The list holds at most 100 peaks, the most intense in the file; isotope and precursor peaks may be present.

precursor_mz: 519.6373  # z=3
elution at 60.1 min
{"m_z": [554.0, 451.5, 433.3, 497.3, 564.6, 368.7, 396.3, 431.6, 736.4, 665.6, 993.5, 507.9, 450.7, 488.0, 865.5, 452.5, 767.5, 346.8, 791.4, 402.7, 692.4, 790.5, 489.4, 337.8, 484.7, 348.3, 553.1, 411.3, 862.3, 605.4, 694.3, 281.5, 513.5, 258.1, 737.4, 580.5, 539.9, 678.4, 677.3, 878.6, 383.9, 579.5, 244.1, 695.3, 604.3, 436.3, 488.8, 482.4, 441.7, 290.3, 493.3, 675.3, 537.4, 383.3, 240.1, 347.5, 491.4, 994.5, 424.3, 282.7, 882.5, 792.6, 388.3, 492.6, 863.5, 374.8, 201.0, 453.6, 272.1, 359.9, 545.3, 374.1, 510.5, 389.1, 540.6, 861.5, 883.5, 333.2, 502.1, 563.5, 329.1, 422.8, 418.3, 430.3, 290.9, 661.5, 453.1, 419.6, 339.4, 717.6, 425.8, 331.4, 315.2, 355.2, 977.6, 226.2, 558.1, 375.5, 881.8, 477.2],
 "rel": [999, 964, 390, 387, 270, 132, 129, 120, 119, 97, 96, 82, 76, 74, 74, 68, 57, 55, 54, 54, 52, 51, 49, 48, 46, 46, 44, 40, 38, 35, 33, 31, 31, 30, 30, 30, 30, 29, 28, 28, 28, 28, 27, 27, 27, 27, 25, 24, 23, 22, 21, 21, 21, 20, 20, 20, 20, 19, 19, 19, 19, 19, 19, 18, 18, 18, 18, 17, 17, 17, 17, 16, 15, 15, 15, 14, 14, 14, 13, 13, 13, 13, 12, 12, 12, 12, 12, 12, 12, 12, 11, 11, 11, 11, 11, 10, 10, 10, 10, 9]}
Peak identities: y1 +K[TMTpro] 451.5, y3 +LQ 692.4, y4 +V 791.4, y4^2 396.3, y5^2 +A 431.6, b5 865.5, b7^2 +LQ 554.0, b3-H2O 677.3, b5^2 or y1-H2O 433.3, y1 13C 452.5, y4 13C 792.6
Plausible peptides: {"[TMTpro]-ETC[Carbamidomethyl]AVLQK[TMTpro]": "40%", "[TMTpro]-ETC[Carbamidomethyl]AVQLK[TMTpro]": "30%"}
Two adjacent residues could be the other way round.
Neutral mass: 1555.890 Da

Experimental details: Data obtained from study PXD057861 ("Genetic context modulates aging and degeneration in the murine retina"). The analysed material came from Mus musculus. Digestion was done with trypsin. Spectra were recorded on Orbitrap Eclipse using CID fragmentation. Fragment masses are of low resolution, good to about 0.5 m/z.